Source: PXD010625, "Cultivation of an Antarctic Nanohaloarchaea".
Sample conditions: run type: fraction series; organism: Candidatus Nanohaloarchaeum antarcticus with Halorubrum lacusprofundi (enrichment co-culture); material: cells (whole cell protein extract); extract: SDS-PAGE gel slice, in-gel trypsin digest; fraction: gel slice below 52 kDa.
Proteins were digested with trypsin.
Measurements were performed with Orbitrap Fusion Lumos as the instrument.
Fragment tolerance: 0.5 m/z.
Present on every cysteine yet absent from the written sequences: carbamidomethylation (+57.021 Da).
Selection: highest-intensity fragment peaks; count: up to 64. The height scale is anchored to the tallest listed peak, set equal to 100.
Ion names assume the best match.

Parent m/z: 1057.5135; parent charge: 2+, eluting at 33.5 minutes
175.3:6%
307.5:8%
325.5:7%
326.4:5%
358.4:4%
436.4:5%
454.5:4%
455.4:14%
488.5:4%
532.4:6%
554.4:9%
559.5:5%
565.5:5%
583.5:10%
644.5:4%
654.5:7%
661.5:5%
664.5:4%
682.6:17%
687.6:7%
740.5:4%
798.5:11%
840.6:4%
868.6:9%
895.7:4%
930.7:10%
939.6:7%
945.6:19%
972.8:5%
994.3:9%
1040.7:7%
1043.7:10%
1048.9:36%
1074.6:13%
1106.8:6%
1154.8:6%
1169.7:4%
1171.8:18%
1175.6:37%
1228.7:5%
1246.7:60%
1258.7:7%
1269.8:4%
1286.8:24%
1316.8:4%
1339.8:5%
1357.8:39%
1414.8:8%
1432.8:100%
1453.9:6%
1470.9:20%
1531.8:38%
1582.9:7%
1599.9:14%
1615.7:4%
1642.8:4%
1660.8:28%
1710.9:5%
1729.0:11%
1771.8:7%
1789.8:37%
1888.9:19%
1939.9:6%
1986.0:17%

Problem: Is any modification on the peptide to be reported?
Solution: None to report.

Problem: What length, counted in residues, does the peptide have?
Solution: 17 residues long.

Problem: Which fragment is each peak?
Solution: y(1) +R 175.3; y(4) +ELD 532.4; y(5) +E 661.5; y(6) +H 798.5; y(7) +F 945.6; y(8) +E 1074.6; y(9) +T 1175.6; y(10) +A 1246.7; y(11) +W 1432.8; y(12) +V 1531.8; y(13) +E 1660.8; y(14) +E 1789.8; y(14)^2 895.7; y(15) +V 1888.9; y(16) +P 1986.0; b(3) +KPV 325.5; b(4) +E 454.5; b(5) +E 583.5; b(6) +V 682.6; b(7) +W 868.6; b(8) +A 939.6; b(9) +T 1040.7; b(10) +E 1169.7; b(11) +F 1316.8; b(12) +H 1453.9; b(13) +E 1582.9; b(16) +ELD 1939.9; y(5)-NH3 644.5; y(10)-H2O 1228.7; y(11)-H2O 1414.8; y(13)-H2O 1642.8; y(14)-H2O 1771.8; b(3)-H2O 307.5; b(4)-H2O 436.4; b(5)-H2O 565.5; b(6)-H2O 664.5; a(6) 654.5; a(7) 840.6; p-H2O^2 1048.9

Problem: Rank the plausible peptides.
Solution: KPVEEVWATEFHEELDR, probability 0.99